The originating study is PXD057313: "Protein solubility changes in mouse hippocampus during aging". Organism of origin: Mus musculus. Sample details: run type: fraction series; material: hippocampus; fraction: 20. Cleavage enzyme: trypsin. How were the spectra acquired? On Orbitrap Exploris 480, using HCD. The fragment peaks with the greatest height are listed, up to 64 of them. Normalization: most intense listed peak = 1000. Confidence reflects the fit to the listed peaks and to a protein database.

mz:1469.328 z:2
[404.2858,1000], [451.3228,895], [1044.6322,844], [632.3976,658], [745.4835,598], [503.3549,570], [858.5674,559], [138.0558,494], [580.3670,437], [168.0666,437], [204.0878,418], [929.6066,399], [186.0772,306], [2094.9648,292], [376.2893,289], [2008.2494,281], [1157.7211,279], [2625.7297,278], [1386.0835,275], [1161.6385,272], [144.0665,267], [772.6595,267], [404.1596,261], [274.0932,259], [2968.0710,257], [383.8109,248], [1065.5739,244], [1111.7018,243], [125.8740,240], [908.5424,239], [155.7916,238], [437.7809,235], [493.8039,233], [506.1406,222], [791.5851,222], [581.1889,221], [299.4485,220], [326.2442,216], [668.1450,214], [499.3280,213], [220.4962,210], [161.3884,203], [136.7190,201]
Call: [TMTpro]-VVELLADIVQNSSLEDSQIEK[TMTpro]
Estimated probability: 0.99
Theoretical neutral mass: 2936.6203 Da
Explained intensity: 45%
Bond coverage: 11 of 20
From protein: Cytochrome b-c1 complex subunit 1, mitochondrial (Uqcrc1, Q9CZ13)
What each peak is:
[404.2858,1000] [b(1)], [451.3228,895] [y(1)], [1044.6322,844] [b(7)], [632.3976,658] [b(3)], [745.4835,598] [b(4)], [503.3549,570] [b(2)], [858.5674,559] [b(5)], [138.0558,494] [n/a], [580.3670,437] [y(2)], [168.0666,437] [n/a], [204.0878,418] [n/a], [929.6066,399] [b(6)], [186.0772,306] [n/a], [2094.9648,292] [n/a], [376.2893,289] [a(1)], [2008.2494,281] [n/a], [1157.7211,279] [b(8)], [2625.7297,278] [n/a], [1386.0835,275] [n/a], [1161.6385,272] [n/a], [144.0665,267] [n/a], [772.6595,267] [n/a], [404.1596,261] [n/a], [274.0932,259] [n/a], [2968.0710,257] [n/a], [383.8109,248] [n/a], [1065.5739,244] [n/a], [1111.7018,243] [n/a], [125.8740,240] [n/a], [908.5424,239] [y(5)], [155.7916,238] [n/a], [437.7809,235] [n/a], [493.8039,233] [n/a], [506.1406,222] [n/a], [791.5851,222] [n/a], [581.1889,221] [n/a], [299.4485,220] [n/a], [326.2442,216] [n/a], [668.1450,214] [n/a], [499.3280,213] [n/a], [220.4962,210] [n/a], [161.3884,203] [n/a], [136.7190,201] [n/a]